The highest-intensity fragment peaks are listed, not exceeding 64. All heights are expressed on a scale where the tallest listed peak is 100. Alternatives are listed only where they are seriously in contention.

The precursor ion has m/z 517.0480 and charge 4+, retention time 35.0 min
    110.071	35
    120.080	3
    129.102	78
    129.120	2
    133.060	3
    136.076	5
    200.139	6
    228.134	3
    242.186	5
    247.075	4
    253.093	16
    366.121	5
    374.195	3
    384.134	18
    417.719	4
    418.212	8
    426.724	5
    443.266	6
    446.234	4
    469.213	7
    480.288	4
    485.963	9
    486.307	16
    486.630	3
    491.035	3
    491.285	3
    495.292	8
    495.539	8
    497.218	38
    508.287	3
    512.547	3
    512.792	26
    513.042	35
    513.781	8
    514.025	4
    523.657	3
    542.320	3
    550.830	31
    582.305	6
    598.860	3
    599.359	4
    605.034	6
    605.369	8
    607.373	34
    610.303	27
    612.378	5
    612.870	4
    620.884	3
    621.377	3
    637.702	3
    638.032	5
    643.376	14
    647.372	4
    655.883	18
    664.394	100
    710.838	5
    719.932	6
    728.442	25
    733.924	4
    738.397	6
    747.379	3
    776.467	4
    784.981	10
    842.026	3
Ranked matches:
- HDMILKNIEKIKRPRSS | almost certain
Modified residues: none
Molecular formula: C89H157N29O25S
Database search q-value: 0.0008
From protein: Proteasome activator complex subunit 3 (PSME3, P61289)
Position in protein: 232-248
Measured neutral mass: 2064.163 Da
Residues the ladder does not order: K10-R13, P14-S17
Labelled peaks: [(110.07, "imm. H"), (200.14, "internal NI-CO"), (228.13, "internal NI"), (242.19, "internal LK"), (247.08, "internal DM"), (253.09, "b(2)"), (366.12, "b(3)-H2O"), (384.13, "b(3)"), (417.72, "b(7)-H2O(2+)"), (418.21, "b(7)-NH3(2+)"), (426.72, "b(7)(2+)"), (443.27, "y(11)(3+)"), (446.23, "y(4)"), (485.96, "y(12)(3+)"), (486.31, "y(8)(2+)"), (497.22, "b(4)"), (512.55, "p-H2O(4+)"), (512.79, "p-NH3(4+)"), (513.04, "p-NH3(4+) 13C"), (523.66, "y(13)(3+)"), (542.32, "y(9)-NH3(2+)"), (550.83, "y(9)(2+)"), (582.31, "a(5)"), (598.86, "y(10)-NH3(2+)"), (605.03, "y(15)(3+)"), (605.37, "y(15)(3+) 13C"), (607.37, "y(10)(2+)"), (610.30, "b(5)"), (643.38, "y(16)(3+)"), (655.88, "y(11)-NH3(2+)"), (664.39, "y(11)(2+)"), (719.93, "y(12)-NH3(2+)"), (728.44, "y(12)(2+)"), (738.40, "b(6)"), (776.47, "y(13)-NH3(2+)"), (784.98, "y(13)(2+)")]

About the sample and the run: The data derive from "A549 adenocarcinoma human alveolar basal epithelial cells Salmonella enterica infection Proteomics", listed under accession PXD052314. Species in the dataset: Escherichia coli and Homo sapiens. Sample conditions: strain: A549; material: cells. These are peptides measured without any protease digest. Spectra were acquired by HCD fragmentation; the instrument was Orbitrap Exploris 480.